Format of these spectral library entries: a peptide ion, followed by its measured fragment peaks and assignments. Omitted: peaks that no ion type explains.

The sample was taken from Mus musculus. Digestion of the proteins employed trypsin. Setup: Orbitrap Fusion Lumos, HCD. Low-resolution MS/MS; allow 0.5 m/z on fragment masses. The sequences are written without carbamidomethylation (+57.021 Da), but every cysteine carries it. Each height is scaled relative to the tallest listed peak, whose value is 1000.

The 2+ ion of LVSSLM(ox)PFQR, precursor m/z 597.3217
[120.1,230] <F immonium>
[175.1,255] <y1>
[185.2,1000] <a2>
[213.1,568] <b2>
[285.1,209] <y2-18>
[432.2,149] <y3-18>
[482.3,229] <b5-18>
[547.2,667] <y4>
[548.2,248] <y4 iso1>
[589.3,670] <precursor-17^2>
[694.2,301] <y5>
[695.2,159] <y5 iso1>
[894.4,186] <y7>
[981.4,999] <y8>
Conf.: firm

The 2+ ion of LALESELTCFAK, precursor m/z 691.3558
[120.1,99] <F immonium>
[129.1,79] <y1-18>
[147.1,293] <y1>
[157.2,244] <a2>
[185.1,482] <b2>
[298.2,231] <b3>
[365.2,67] <y3>
[399.2,99] <a4>
[427.2,94] <b4>
[525.1,173] <y4>
[590.2,169] <y10-18^2>
[599.2,92] <y10^2>
[626.2,329] <y5>
[627.2,107] <y5 iso1>
[643.3,96] <b6>
[682.3,126] <precursor-18^2>
[739.3,233] <y6>
[868.3,282] <y7>
[869.3,78] <y7 iso1>
[955.4,1000] <y8>
[956.3,424] <y8 iso1>
[1066.3,91] <y9-18>
[1084.4,581] <y9>
[1085.4,380] <y9 iso1>
[1197.5,354] <y10>
[1198.5,191] <y10 iso1>
[1268.4,178] <y11>
[1269.5,92] <y11 iso1>
Conf.: firm